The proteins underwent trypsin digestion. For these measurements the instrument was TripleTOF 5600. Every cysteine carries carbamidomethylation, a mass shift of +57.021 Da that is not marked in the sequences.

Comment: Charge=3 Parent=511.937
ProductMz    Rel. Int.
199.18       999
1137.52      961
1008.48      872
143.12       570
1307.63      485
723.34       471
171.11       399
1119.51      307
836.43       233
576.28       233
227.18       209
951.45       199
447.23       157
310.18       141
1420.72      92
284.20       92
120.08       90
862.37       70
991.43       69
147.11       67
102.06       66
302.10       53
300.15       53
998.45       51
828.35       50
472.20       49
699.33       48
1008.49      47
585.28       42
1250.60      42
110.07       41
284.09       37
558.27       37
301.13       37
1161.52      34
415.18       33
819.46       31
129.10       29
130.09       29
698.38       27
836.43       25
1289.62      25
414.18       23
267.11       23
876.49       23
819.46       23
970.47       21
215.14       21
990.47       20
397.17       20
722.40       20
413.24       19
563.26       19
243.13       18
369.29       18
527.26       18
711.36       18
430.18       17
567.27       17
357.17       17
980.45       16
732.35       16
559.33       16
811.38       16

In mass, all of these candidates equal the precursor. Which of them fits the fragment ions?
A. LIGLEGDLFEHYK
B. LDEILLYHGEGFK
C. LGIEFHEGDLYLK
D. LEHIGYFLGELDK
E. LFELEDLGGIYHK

Choice A (LIGLEGDLFEHYK). Series b and y, matched ions: 15 for A, 2 for B, 7 for C, 3 for D and 3 for E.

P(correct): 0.99
Peak annotations:
147.11 → y1
310.18 → y2
447.23 → y3
576.28 → y4
723.34 → y5
836.43 → y6
951.45 → y7
1008.48 → y8
1137.52 → y9
1250.60 → y10
1307.63 → y11
1420.72 → y12
227.18 → b2
284.20 → b3
698.38 → b7
129.10 → y1-H2O
130.09 → y1-NH3
558.27 → y4-H2O
990.47 → y8-H2O
1119.51 → y9-H2O
1289.62 → y11-H2O
199.18 → a2
143.12 → IG-CO internal
171.11 → IG internal
215.14 → LE-CO internal
243.13 → LE internal
267.11 → EH internal
284.09 → EGD-H2O internal
300.15 → GLE internal
302.10 → EGD internal
357.17 → GLEG internal
413.24 → IGLE internal
414.18 → FEH internal
415.18 → LEGD internal
102.06 → Imm-E
110.07 → Imm-H
120.08 → Imm-F